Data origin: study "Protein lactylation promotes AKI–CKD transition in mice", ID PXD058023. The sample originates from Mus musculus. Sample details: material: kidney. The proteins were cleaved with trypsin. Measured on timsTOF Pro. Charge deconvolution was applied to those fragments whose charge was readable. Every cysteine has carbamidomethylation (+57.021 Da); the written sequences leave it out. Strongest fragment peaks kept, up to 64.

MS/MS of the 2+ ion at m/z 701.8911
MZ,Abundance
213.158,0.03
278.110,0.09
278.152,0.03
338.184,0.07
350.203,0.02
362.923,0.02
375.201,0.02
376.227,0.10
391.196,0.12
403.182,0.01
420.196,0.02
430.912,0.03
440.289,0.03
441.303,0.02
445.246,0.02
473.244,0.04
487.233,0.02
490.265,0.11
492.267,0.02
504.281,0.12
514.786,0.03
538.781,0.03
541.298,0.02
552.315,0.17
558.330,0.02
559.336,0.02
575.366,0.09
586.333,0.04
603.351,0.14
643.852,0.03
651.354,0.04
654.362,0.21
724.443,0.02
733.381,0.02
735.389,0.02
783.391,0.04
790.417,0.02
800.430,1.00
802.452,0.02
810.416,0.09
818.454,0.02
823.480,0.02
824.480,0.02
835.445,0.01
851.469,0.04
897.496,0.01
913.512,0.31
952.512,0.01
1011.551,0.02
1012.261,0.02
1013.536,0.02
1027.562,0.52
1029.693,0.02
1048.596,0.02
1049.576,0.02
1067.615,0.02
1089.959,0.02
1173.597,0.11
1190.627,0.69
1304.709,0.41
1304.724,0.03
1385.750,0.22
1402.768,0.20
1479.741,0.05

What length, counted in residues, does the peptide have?
Residue count: 10.

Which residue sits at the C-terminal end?
Arginine (R)

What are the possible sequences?
VLYNLFTK(hib)YR (fairly high)

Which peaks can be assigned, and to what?
800.430 (y5), 1190.627 (y8), 1027.562 (y7), 913.512 (y6), 1402.768 (precursor), 552.315 (y3), 603.351 (b5), 504.281 (internal LYNL), 391.196 (internal LYN), 1173.597 (y8-NH3), 490.265 (b4), 376.227 (b3), 338.184 (y2), 851.469 (b7), 473.244 (b4-NH3), 586.333 (b5-NH3), 783.391 (y5-NH3), 213.158 (b2), 643.852 (y9-NH3²⁺), 375.201 (internal NLF), 733.381 (b6-NH3)

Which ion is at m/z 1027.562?
Assignment for m/z 1027.562: y7, i.e. the last 7 residues (NLFTKYR), charge 1+.